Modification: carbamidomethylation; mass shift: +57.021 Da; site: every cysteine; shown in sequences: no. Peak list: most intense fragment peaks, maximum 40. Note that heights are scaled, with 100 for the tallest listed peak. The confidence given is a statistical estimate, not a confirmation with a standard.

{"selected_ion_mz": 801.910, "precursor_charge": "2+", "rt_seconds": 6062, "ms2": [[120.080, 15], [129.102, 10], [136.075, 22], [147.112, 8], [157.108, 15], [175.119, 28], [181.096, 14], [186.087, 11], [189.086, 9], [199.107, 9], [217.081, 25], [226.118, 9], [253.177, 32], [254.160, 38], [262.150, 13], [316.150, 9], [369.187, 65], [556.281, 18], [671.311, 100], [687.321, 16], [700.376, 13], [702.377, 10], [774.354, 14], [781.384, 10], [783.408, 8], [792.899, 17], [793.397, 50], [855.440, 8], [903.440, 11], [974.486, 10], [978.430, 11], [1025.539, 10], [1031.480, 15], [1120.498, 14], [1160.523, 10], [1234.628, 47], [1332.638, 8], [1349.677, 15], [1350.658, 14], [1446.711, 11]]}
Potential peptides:
#1 RPDFIAPGGNAFGQR, probability 90%
Mods: none | Chemical formula: C71H107N23O20 | Monoisotopic mass: 1601.8063 Da | Intensity explained: 45%
Matched peaks: 120.080 F immonium, 157.108 y1-H2O, 175.119 y1, 186.087 int. NA, 226.118 int. APG, 254.160 b2, 369.187 b3, 700.376 b6, 792.899 precursor-H2O²⁺, 793.397 precursor-NH3²⁺, 903.440 y9, 974.486 y10, 1234.628 y12, 1332.638 y13-NH3, 1446.711 y14

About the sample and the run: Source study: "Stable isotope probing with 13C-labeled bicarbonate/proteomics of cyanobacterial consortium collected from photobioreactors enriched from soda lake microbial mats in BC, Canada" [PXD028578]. Stable isotope probing with 13C-bicarbonate combined with metaproteomics was used to follow carbon transfer from the cyanobacterium Candidatus Phormidium alkaliphilum to heterotrophic members of an alkaliphilic soda-lake consortium. Cultures from a stirred photobioreactor received 2% 13C bicarbonate under a 16:8 h light:dark cycle. Samples were taken initially and at the end of each day and night over two days. The sample: organism: cyanobacterial consortium (Candidatus Phormidium alkaliphilum with heterotrophic bacteria); material: cell pellet; treatment: 13C-bicarbonate (2% 13C); setting: stirred photobioreactor, 16:8 h light:dark. The digestion used trypsin. Mass spectrometer Q Exactive, fragmentation HCD.